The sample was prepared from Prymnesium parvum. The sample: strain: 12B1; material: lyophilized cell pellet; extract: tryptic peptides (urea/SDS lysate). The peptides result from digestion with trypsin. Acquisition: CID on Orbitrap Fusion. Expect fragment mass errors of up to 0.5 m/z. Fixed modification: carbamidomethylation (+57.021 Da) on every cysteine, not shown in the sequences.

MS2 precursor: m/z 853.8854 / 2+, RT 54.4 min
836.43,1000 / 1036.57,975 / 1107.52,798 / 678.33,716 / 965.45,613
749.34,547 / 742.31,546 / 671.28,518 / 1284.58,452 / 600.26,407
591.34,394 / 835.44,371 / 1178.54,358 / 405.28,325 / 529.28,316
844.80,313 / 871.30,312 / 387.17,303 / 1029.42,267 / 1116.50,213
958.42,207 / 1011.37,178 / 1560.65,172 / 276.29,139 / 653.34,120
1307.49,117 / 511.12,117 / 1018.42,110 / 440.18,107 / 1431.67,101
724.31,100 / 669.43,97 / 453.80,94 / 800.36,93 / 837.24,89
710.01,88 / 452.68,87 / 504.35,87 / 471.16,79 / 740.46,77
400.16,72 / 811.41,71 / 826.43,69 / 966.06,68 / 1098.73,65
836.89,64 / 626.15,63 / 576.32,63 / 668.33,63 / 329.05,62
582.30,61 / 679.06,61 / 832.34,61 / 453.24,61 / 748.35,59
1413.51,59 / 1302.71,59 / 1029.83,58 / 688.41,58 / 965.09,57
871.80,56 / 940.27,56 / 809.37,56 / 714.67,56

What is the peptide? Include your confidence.
AAADAEAAAESASSVEEK
Chance of being right: 99%

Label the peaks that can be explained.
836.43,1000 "y8" / 1036.57,975 "y10" / 1107.52,798 "y11" / 678.33,716 "y6" / 965.45,613 "y9"
749.34,547 "y7" / 742.31,546 "b9" / 671.28,518 "b8" / 1284.58,452 "b15-H2O" / 600.26,407 "b7"
591.34,394 "y5" / 835.44,371 "?" / 1178.54,358 "y12" / 405.28,325 "y3" / 529.28,316 "b6"
844.80,313 "prec-H2O++" / 871.30,312 "b10" / 387.17,303 "y3-H2O" / 1029.42,267 "b12" / 1116.50,213 "b13"
958.42,207 "b11" / 1011.37,178 "b12-H2O" / 1560.65,172 "b17" / 276.29,139 "y2" / 653.34,120 "b8-H2O"
1307.49,117 "y13" / 511.12,117 "b6-H2O" / 1018.42,110 "y10-H2O" / 440.18,107 "?" / 1431.67,101 "b16"
724.31,100 "b9-H2O" / 669.43,97 "?" / 453.80,94 "?" / 800.36,93 "?" / 837.24,89 "?"
710.01,88 "?" / 452.68,87 "?" / 504.35,87 "y4" / 471.16,79 "?" / 740.46,77 "?"
400.16,72 "b5" / 811.41,71 "?" / 826.43,69 "?" / 966.06,68 "?" / 1098.73,65 "?"
836.89,64 "?" / 626.15,63 "?" / 576.32,63 "?" / 668.33,63 "?" / 329.05,62 "b4"
582.30,61 "b7-H2O" / 679.06,61 "?" / 832.34,61 "?" / 453.24,61 "?" / 748.35,59 "?"
1413.51,59 "b16-H2O" / 1302.71,59 "b15" / 1029.83,58 "?" / 688.41,58 "?" / 965.09,57 "?"
871.80,56 "?" / 940.27,56 "b11-H2O" / 809.37,56 "y17-H2O++" / 714.67,56 "?"

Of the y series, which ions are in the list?
y2, y3, y4, y5, y6, y7, y8, y9, y10, y11, y12 and y13.

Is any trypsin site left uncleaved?
No missed sites.